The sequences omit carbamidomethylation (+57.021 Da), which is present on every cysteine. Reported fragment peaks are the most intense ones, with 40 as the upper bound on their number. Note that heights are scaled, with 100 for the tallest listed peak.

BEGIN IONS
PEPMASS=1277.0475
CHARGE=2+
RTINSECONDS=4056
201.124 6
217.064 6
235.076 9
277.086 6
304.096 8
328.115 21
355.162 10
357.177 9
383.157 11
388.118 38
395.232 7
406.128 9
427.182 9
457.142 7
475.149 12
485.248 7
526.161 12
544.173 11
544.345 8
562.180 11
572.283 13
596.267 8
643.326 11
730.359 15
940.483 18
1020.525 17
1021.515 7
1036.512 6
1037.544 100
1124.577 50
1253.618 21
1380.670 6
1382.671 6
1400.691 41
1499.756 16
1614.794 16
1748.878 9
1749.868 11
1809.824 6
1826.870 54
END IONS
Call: EEM[Oxidation]SSM[Oxidation]PDDVFESPPLSASYFR
Match probability: 99%
Mods: oxidation on M3 and oxidation on M6; Chemical formula: C110H161N25O41S2; Precursor error: +3.2 ppm; Intensity explained: 81%; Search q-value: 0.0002; Protein match: Inactive rhomboid protein 2 (RHBDF2, Q6PJF5); Location: 297-318; Organism: Homo sapiens; Observed mass: 2552.080 Da; Residues the ladder does not order: E1-M3, S4-M6, P7-D8, P15-L16, Y20-R22
Annotated peaks:
485.248 → y3
572.283 → y4
643.326 → y5
730.359 → y6
940.483 → y8
1037.544 → y9
1124.577 → y10
1253.618 → y11
1400.691 → y12
1499.756 → y13
1614.794 → y14
1826.870 → y16
406.128 → b3
1020.525 → y9-NH3
1382.671 → y12-H2O
1809.824 → y16-NH3
388.118 → b3-H2O
475.149 → b4-H2O
562.180 → b5-H2O
201.124 → internal LS
217.064 → internal M[Oxidation]S-H2O
235.076 → internal M[Oxidation]S
277.086 → internal EM[Oxidation]
328.115 → internal PDD
395.232 → internal SPPL
427.182 → internal PDDV

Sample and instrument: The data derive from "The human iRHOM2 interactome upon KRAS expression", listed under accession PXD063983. Derived from Homo sapiens. The sample: material: cells (anti-HA immunoprecipitate); genotype: HA-iRhom2 wild type; treatment: KRAS G12V expression; medium: DMEM high glucose with 10% FBS; extract: anti-HA pull-down, on-bead tryptic digest. The sample was digested using trypsin. Mass spectrometer: Q Exactive. Fragmentation method: HCD.